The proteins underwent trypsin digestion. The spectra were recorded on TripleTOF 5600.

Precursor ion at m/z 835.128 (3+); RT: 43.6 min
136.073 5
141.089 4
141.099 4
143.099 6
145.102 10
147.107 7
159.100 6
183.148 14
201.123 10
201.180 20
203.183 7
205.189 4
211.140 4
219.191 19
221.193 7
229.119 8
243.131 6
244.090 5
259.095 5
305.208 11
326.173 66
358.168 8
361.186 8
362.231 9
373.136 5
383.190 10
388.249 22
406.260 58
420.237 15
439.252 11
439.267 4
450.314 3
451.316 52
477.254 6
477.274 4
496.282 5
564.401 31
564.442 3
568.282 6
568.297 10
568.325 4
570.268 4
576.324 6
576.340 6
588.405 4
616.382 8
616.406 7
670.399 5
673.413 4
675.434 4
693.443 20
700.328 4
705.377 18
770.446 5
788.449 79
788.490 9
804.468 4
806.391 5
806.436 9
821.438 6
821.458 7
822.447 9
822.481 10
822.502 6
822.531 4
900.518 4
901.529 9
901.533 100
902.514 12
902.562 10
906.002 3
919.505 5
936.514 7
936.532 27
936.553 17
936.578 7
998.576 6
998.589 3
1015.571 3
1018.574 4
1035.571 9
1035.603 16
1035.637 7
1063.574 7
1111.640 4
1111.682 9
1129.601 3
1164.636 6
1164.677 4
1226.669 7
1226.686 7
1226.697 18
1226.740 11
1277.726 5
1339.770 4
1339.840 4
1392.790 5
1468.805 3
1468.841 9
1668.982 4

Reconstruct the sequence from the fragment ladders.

Precursor: m/z 835.128; charge: 3+; neutral mass: 2502.362 Da.

y-ion ladder, read starting at the C-terminus, from H2O plus a proton (19.018):
y1 451.316: +432.298 = K(+304.21)
y2 564.401: +113.085 = L/I
y3 693.443: +129.042 = E
y4 822.481: +129.038 = E
y5 936.532: +114.051 = N
y6 1035.603: +99.071 = V
y7 1164.636: +129.033 = E
y8 1277.726: +113.090 = L/I
From the final y ion to the full peptide (MH+): 1225.64 = residues not identified by this step

b series read N-terminus first; origin at a proton (1.007):
b1 406.260: +405.253 = T with the terminal +304.21
b3 616.406: +210.146 = a gap consistent with L/I + P
b4 673.413: +57.007 = G
b5 788.449: +115.036 = D
b6 901.529: +113.080 = L/I
b7 998.576: +97.047 = P
b9 1226.697: +228.121 = a gap consistent with D + L/I, or E + V
b10 1339.770: +113.073 = L/I
b11 1468.805: +129.035 = E

Combined: [+304.2054]-T[210.146]GDLP[228.121]LEVNEELK[+304.2054]. These steps give only the mass of each gap. L is written for L/I.

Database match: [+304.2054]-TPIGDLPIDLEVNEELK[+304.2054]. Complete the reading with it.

210.146: PI, 210.137 by calculation
228.121: ID, 228.111 by calculation
Calculated mass 2502.404 Da; observed 2502.362 Da.

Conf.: 99%
Peak labels: 326.17 int DLP; 373.14 int NEE; 383.19 int PIGD; 406.26 b1; 439.25 int DLPI; 451.32 y1; 564.40 y2; 568.30 int PIDLE; 588.41 a3; 616.41 b3; 673.41 b4; 675.43 y3-H2O; 693.44 y3; 770.45 b5-H2O; 788.45 b5; 804.47 y4-H2O; 822.48 y4; 901.53 b6; 919.51 y5-NH3; 936.53 y5; 998.58 b7; 1018.57 y6-NH3; 1035.60 y6; 1111.68 b8; 1164.64 y7; 1226.70 b9; 1277.73 y8; 1339.77 b10; 1468.81 b11